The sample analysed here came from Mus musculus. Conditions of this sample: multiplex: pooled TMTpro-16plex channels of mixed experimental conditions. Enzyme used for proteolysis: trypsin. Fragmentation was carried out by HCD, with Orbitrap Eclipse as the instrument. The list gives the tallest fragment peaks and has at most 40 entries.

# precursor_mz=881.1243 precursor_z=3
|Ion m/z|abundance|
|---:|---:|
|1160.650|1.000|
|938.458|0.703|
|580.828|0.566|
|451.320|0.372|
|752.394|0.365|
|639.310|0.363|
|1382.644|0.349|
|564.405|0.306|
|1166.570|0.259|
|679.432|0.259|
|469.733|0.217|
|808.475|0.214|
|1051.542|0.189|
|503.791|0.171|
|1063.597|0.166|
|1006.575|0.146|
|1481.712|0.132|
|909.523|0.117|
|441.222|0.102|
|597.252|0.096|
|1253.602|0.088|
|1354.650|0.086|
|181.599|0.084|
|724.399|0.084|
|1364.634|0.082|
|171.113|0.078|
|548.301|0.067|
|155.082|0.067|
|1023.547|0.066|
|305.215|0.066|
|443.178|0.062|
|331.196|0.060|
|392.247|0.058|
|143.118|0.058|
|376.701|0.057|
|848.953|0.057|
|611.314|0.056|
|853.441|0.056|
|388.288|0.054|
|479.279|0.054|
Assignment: [+304.2071]-SSC[+57.0215]LEGLDSEVPGPTEDLK[+304.2071]
Probability correct: 99%
Elemental formula: C100[13C]14H187N23[15N]4O41S | Calculated mass: 2640.3450 Da | Matched intensity: 90% | Taxon: Mus musculus | Precursor neutral mass: 2640.351 Da | Cleavage: one end was not made by the enzyme | Order not fixed by the main ion series: E5-G6
Assigned peaks: 143.12 internal-GL-CO; 155.08 internal-PG; 171.11 internal-GL; 305.22 cleaved tag; 392.25 b1+; 443.18 internal-PTED; 451.32 y1+; 479.28 b2+; 503.79 y6++; 564.41 y2+; 580.83 y8++; 597.25 internal-PGPTED; 611.31 a3+; 639.31 b3+; 679.43 y3+; 724.40 a4+; 752.39 b4+; 808.48 y4+; 909.52 y5+; 938.46 b6+; 1006.58 y6+; 1023.55 a7+; 1051.54 b7+; 1063.60 y7+; 1160.65 y8+; 1166.57 b8+; 1253.60 b9+; 1354.65 a10+; 1364.63 b10-H2O+; 1382.64 b10+; 1481.71 b11+